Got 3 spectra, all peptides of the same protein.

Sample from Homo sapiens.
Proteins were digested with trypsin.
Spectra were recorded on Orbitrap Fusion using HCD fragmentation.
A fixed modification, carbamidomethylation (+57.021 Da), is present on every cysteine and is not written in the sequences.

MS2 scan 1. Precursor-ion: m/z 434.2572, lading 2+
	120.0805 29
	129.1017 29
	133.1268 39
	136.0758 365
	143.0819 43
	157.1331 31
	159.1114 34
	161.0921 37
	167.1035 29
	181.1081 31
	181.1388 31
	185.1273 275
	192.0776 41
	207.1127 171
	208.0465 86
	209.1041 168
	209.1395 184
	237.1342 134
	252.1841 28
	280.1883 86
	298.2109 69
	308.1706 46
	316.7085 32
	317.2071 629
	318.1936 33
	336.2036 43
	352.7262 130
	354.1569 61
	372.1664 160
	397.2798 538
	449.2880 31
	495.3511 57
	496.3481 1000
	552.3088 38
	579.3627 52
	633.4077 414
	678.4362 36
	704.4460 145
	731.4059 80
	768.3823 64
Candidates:
#1 YAHVVLR(+10) [very high]
Ion assignments: 136.0758 = imm Y; 181.1081 = internal AH-CO; 185.1273 = y1; 207.1127 = a2; 209.1041 = internal AH; 209.1395 = internal HV-CO; 237.1342 = internal HV; 298.2109 = y2; 308.1706 = internal AHV; 317.2071 = y5++; 336.2036 = internal HVV; 352.7262 = y6++; 354.1569 = b3-H2O; 372.1664 = b3; 397.2798 = y3; 449.2880 = internal HVVL; 496.3481 = y4; 633.4077 = y5; 704.4460 = y6

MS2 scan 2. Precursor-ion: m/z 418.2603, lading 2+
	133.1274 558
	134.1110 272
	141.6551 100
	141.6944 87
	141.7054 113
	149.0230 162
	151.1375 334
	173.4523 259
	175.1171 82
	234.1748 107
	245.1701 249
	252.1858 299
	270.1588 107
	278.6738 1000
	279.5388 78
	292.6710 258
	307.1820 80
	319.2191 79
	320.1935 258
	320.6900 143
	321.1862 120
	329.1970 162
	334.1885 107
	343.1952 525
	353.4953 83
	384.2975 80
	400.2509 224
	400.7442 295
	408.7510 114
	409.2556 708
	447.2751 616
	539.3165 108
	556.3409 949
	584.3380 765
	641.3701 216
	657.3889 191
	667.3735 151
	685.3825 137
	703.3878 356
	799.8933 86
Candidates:
#1 VR(+6)GQHTK(+4) [very high]
Ion assignments: 133.1274 = y1-H2O; 134.1110 = y1-NH3; 151.1375 = y1; 234.1748 = y2-H2O; 245.1701 = b2-NH3; 252.1858 = y2; 292.6710 = b5++; 319.2191 = b3; 334.1885 = b6-H2O++; 343.1952 = b6++; 409.2556 = precursor-H2O++; 447.2751 = b4; 556.3409 = a5; 584.3380 = b5; 657.3889 = a6; 667.3735 = b6-H2O; 685.3825 = b6

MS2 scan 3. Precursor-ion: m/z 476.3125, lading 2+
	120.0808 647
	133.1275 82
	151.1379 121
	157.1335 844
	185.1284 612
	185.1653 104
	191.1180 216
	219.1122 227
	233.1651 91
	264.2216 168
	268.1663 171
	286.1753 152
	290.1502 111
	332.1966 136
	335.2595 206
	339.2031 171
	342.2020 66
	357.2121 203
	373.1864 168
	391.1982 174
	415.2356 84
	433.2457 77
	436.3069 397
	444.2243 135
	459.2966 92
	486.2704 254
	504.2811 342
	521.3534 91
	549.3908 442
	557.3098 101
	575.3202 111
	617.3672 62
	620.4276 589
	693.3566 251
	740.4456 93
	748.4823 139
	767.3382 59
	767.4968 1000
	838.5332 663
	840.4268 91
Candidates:
#1 IAFAITAIK(+4) [very high]
Ion assignments: 120.0808 = imm F; 133.1275 = y1-H2O; 151.1379 = y1; 157.1335 = a2; 185.1284 = b2; 191.1180 = internal AF-CO; 219.1122 = internal AF; 264.2216 = y2; 268.1663 = internal AIT-H2O; 286.1753 = internal AIT; 290.1502 = internal AFA; 332.1966 = b3; 335.2595 = y3; 357.2121 = internal AITA; 433.2457 = internal FAIT; 436.3069 = y4; 549.3908 = y5; 617.3672 = b6; 620.4276 = y6; 767.4968 = y7; 838.5332 = y8

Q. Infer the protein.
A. Small ribosomal subunit protein uS13 (RPS18, P62269).

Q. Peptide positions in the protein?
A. IAFAITAIK (26-34), YAHVVLR (40-46), VRGQHTK (131-137).

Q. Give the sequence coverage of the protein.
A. Coverage: 23 of 152 residues, 15%.